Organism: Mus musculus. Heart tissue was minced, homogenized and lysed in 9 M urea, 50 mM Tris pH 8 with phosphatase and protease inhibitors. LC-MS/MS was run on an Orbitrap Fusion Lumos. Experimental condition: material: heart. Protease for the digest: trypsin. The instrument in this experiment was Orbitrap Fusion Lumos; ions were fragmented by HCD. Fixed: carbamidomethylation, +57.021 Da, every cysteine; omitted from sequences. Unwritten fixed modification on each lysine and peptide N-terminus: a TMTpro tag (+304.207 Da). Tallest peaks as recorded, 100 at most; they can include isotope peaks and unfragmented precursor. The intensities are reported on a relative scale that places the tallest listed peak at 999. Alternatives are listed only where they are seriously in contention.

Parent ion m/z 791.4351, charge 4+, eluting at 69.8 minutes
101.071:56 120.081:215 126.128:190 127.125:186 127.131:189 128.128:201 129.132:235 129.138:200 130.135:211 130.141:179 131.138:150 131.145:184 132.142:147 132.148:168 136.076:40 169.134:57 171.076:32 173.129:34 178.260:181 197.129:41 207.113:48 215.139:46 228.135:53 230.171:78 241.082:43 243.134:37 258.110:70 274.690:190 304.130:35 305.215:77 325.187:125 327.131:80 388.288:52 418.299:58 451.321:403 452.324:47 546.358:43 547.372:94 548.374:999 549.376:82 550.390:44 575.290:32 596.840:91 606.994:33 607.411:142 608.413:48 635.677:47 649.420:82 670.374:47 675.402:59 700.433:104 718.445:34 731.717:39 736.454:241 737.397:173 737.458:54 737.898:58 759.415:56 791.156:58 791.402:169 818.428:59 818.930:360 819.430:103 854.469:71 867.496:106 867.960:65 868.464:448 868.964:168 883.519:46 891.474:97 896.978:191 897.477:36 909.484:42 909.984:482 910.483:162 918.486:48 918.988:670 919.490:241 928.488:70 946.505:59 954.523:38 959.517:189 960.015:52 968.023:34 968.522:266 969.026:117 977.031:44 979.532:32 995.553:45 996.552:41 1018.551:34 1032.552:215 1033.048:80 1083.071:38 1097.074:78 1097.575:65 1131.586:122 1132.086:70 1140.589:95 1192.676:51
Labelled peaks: 451.321 y1 +K; 548.374 y2 +P; 274.690 y2++; 649.420 y3 +T; 736.454 y4 +S; 883.519 y5 +F; 909.984 y13++; 418.299 b1 +L; 546.358 b2 +Q; 675.402 b3 +E; 891.474 b5 +SE; 737.397 b10++; 818.930 b11++ +Y; 868.464 b12++ +V; 918.988 b13++ +T; 968.522 b14++ +V; 1032.552 b15++ +Q; 1097.074 b16++ +E; 1140.589 b17++ +S; 718.445 y4-H2O; 959.517 b14-H2O++; 1131.586 b17-H2O++; 228.135 int VQ; 258.110 int QE; 101.071 imm(Q); 120.081 imm(F); 136.076 imm(Y); 305.215 tag ion; 126.128 reporter ion; 127.125 reporter ion; 127.131 reporter ion; 128.128 reporter ion; 129.132 reporter ion; 129.138 reporter ion; 130.135 reporter ion; 130.141 reporter ion; 131.138 reporter ion; 131.145 reporter ion; 132.142 reporter ion; 132.148 reporter ion; 452.324 y1 13C; 549.376 y2 13C; 737.458 y4 13C; 737.898 b10++ 13C; 819.430 b11++ 13C; 868.964 b12++ 13C; 910.483 y13++ 13C; 919.490 b13++ 13C; 960.015 b14-H2O++ 13C; 969.026 b14++ 13C; 1033.048 b15++ 13C; 1097.575 b16++ 13C; 1132.086 b17-H2O++ 13C
Rank 1: LQESEPIRSEYVTVQESFSTPK 90%
Mods: only the fixed ones
Formula: C128[13C]14H226N30[15N]4O46
Cleavages seen: 17 of 21
Source protein: Platelet endothelial cell adhesion molecule (Pecam1, Q08481)
Species: Mus musculus
Precursor neutral mass: 3161.711 Da
Stretches of unproven order: S4-E5, P6-S9